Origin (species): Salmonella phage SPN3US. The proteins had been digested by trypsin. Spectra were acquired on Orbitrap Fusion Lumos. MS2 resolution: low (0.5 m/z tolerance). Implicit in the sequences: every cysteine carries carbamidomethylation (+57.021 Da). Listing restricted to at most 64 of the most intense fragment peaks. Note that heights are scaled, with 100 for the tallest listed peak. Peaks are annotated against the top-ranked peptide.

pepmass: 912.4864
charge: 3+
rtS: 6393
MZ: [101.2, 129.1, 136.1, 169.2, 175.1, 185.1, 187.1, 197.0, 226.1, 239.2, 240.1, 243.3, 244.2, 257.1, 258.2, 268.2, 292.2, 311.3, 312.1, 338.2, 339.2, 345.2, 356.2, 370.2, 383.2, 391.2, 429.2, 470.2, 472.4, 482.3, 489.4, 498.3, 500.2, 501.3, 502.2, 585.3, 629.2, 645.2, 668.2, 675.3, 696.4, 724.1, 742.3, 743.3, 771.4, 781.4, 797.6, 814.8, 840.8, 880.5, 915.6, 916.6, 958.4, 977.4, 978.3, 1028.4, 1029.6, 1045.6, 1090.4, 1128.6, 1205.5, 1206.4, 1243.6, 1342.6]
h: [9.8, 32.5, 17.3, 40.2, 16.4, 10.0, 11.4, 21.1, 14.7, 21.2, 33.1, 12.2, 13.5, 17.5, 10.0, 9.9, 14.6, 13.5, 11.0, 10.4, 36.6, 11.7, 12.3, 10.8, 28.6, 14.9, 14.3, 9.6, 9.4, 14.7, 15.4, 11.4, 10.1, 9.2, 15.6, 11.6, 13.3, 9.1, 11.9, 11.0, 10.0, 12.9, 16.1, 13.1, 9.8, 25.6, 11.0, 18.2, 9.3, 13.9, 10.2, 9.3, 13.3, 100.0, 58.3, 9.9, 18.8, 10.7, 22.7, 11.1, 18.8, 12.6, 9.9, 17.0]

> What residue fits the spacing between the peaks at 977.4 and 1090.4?
Delta = 113.0; match: leucine or isoleucine (L/I) (residue mass 113.1).

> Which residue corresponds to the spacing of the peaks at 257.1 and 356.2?
The gap comes to 99.1. The residue that fits is valine (V), residue mass 99.1.

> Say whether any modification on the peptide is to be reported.
Modifications to report: none.

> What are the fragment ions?
129.1 = b2²⁺, 136.1 = Imm-Y, 175.1 = y1, 240.1 = b2-NH3, 257.1 = b2, 338.2 = b3-H2O, 339.2 = b3-NH3, 345.2 = y3, 356.2 = b3, 391.2 = y6²⁺, 489.4 = y8²⁺, 502.2 = b4-NH3, 629.2 = b5-H2O, 645.2 = b11²⁺, 668.2 = y5, 724.1 = y12²⁺, 742.3 = b6-H2O, 781.4 = y6 or y13²⁺, 880.5 = y7 or y15²⁺, 958.4 = b8-H2O, 977.4 = y8, 978.3 = y8 iso1, 1090.4 = y9, 1205.5 = y10, 1206.4 = y10 iso1

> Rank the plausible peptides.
{"QQVYQLSEVVDKLDIPVLCYGLR": "99%"}

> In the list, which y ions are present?
y1, y3, y5, y6, y8, y9, y10 and y12.